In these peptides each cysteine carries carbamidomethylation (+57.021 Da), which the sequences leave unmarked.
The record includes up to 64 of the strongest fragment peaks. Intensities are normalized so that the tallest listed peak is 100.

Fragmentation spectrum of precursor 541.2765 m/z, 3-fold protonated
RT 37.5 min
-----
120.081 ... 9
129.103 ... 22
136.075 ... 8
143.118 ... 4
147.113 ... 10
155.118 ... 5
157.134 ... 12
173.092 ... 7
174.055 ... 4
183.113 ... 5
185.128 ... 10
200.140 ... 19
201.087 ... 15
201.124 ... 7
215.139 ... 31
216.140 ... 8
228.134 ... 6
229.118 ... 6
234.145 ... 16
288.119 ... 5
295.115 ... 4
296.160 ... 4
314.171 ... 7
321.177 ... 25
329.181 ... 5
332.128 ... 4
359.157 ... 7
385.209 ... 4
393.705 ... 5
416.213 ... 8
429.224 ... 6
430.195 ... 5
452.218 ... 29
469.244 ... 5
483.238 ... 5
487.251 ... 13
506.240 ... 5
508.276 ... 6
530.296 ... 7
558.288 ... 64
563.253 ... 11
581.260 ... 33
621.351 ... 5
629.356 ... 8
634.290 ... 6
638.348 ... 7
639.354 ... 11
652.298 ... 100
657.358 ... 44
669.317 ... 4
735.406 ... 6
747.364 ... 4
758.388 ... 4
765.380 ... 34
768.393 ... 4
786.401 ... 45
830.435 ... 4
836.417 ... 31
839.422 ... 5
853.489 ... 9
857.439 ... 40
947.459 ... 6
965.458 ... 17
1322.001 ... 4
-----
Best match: KATDAAVEAIAEMSSK
Chance of being right: 99%
PTMs: none
Elemental formula: C67H116N18O26S
Mass error: +2.9 ppm
Bond coverage: 14 of 15
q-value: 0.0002
Protein match: Chaperonin GroEL (groL, B0MGN8)
Observed mass: 1620.808 Da
Order taken from the database: T3-D4
Peak annotations: 147.113 (y1+); 234.145 (y2+); 321.177 (y3+); 452.218 (y4+); 581.260 (y5+); 652.298 (y6+); 765.380 (y7+); 836.417 (y8+); 965.458 (y9+); 483.238 (y9++); 747.364 (y15++); 200.140 (b2+); 416.213 (b4+); 487.251 (b5+); 558.288 (b6+); 657.358 (b7+); 329.181 (b7++); 786.401 (b8+); 393.705 (b8++); 857.439 (b9+); 429.224 (b9++); 129.103 (y1-H2O+); 563.253 (y5-H2O+); 634.290 (y6-H2O+); 947.459 (y9-H2O+); 183.113 (b2-NH3+); 469.244 (b5-H2O+); 639.354 (b7-H2O+); 768.393 (b8-H2O+); 839.422 (b9-H2O+); 530.296 (a6+); 157.134 (internal-AI-CO); 173.092 (internal-AT); 185.128 (internal-AI); 201.087 (internal-EA); 201.124 (internal-VE-CO); 229.118 (internal-VE); 288.119 (internal-ATD); 296.160 (internal-EAI-H2O); 314.171 (internal-EAI); 332.128 (internal-AEM); 359.157 (internal-ATDA); 385.209 (internal-EAIA)

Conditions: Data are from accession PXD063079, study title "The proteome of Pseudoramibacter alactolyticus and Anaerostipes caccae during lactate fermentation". Species listed for the study: Anaerostipes caccae and Pseudoramibacter alactolyticus. The sample: material: cells; time: mid-exponential phase. Proteins were proteolysed with trypsin. Acquired on Q Exactive with HCD.